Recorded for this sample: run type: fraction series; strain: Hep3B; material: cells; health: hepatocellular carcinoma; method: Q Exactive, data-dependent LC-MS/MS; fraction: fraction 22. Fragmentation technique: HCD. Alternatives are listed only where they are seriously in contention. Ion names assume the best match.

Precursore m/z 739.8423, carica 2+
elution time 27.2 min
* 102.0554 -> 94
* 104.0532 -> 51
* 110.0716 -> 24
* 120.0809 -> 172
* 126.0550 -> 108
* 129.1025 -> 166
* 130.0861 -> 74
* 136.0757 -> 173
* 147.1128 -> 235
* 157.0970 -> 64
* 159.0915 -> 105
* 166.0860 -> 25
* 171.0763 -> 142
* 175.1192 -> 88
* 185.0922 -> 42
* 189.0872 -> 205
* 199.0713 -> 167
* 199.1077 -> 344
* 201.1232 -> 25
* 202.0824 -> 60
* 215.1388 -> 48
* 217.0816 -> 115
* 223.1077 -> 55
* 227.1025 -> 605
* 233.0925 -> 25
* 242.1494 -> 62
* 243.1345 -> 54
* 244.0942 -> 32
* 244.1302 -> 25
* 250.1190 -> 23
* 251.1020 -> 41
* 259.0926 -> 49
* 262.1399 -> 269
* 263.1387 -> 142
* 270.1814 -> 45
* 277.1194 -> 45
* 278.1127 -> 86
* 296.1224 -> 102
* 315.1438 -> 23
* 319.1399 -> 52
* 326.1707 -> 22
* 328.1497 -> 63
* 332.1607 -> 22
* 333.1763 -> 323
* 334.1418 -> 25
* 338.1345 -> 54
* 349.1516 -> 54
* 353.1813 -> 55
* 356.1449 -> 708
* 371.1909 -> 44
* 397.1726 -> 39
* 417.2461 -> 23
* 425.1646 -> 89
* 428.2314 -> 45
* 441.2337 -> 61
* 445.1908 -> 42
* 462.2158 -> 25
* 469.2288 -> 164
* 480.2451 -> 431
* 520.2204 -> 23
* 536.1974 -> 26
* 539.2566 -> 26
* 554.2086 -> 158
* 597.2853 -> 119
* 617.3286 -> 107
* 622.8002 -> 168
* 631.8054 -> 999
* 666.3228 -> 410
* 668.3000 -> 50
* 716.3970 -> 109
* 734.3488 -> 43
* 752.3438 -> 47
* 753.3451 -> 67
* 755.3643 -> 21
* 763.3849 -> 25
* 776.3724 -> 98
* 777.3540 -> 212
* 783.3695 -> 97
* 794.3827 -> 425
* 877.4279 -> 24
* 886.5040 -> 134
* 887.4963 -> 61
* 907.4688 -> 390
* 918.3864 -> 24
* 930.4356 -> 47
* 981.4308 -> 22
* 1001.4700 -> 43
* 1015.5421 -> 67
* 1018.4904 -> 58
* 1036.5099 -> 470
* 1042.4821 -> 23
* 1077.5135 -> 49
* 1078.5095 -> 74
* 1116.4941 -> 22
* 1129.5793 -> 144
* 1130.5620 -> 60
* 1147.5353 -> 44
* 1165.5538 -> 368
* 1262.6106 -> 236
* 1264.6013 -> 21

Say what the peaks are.
* 631.8054 = y(10)++
* 356.1449 = int(PEE)
* 227.1025 = int(PE)
* 1036.5099 = y(8)
* 480.2451 = y(4)
* 794.3827 = y(6)
* 666.3228 = y(5)
* 907.4688 = y(7)
* 1165.5538 = y(9)
* 199.1077 = int(PE-CO)
* 333.1763 = y(3)
* 262.1399 = y(2)
* 1262.6106 = y(10)
* 147.1128 = y(1)
* 777.3540 = y(6)-NH3
* 189.0872 = a(2)
* 120.0809 = immonium F
* 622.8002 = y(10)-H2O++
* 199.0713 = b(2)-H2O
* 129.1025 = y(1)-H2O
* 469.2288 = int(PEEI)
* 554.2086 = b(5)-H2O
* 597.2853 = int(PEEIQ)
* 217.0816 = b(2)
* 159.0915 = immonium W
* 296.1224 = b(3)-H2O
* 776.3724 = y(6)-H2O
* 783.3695 = int(PEEIQW)
* 102.0554 = a(1)
* 425.1646 = b(4)-H2O
* 130.0861 = y(1)-NH3
* 157.0970 = int(SP-CO)
* 242.1494 = int(IQ)
* 1018.4904 = y(8)-H2O
* 353.1813 = int(EIQ-H2O)
* 338.1345 = int(PEE-H2O)
* 243.1345 = int(EI)
* 259.0926 = int(EE)
* 215.1388 = int(EI-CO)
* 428.2314 = int(IQW)
* 1147.5353 = y(9)-H2O
* 371.1909 = int(EIQ)
* 185.0922 = int(SP)
* 462.2158 = int(QWF)
* 334.1418 = int(FAD)
* 244.1302 = y(2)-H2O
* 315.1438 = int(QW)
* 520.2204 = int(WFAD)
* 981.4308 = b(8)-H2O

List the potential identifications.
1. ESPEEIQWFADK, 99%
Probably mixed in: YSVNEGLVAEIER (2+, m/z 739.88): y(1) 175.1192, b(2) 251.1020, y(3) 417.2461, y(5) 617.3286, y(6) 716.3970, y(8) 886.5040, y(9) 1015.5421, y(10) 1129.5793